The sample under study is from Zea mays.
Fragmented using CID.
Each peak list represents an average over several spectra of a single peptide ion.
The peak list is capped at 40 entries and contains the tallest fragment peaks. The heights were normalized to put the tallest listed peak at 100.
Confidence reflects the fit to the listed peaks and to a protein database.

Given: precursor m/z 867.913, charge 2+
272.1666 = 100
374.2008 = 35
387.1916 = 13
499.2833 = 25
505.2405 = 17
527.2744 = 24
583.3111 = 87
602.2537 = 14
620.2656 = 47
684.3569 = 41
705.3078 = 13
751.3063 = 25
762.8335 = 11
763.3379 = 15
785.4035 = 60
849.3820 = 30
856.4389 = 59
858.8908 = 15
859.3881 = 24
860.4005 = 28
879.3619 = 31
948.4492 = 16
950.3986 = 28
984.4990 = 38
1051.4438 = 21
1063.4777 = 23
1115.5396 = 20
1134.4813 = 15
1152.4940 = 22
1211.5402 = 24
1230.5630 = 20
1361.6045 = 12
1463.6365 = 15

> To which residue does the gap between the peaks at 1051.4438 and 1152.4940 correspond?
A residue mass of 101.0477, that of threonine (T), matches the observed gap of 101.0502.

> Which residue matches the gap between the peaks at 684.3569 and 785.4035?
The match is threonine (T): gap 101.0466, residue mass 101.0477.

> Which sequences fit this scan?
PLYMDMQATTPVDPR (99%)

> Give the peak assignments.
272.1666 is y2, 387.1916 is y3, 583.3111 is y5, 684.3569 is y6, 785.4035 is y7, 856.4389 is y8, 984.4990 is y9, 1115.5396 is y10, 1230.5630 is y11, 1361.6045 is y12, 762.8335 is y13 2+, 374.2008 is b3, 505.2405 is b4, 620.2656 is b5, 751.3063 is b6, 879.3619 is b7, 950.3986 is b8, 1051.4438 is b9, 1152.4940 is b10, 1463.6365 is b13, 602.2537 is b5-H2O, 1134.4813 is b10-H2O, 858.8908 is precursor-H2O 2+, 859.3881 is precursor-NH3 2+, 763.3379 is y13 2+ M+1

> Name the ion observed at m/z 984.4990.
The annotation at m/z 984.4990 is y9, which stands for the last 9 residues (QATTPVDPR), charge 1+.

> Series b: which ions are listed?
b3, b4, b5, b6, b7, b8, b9, b10 and b13.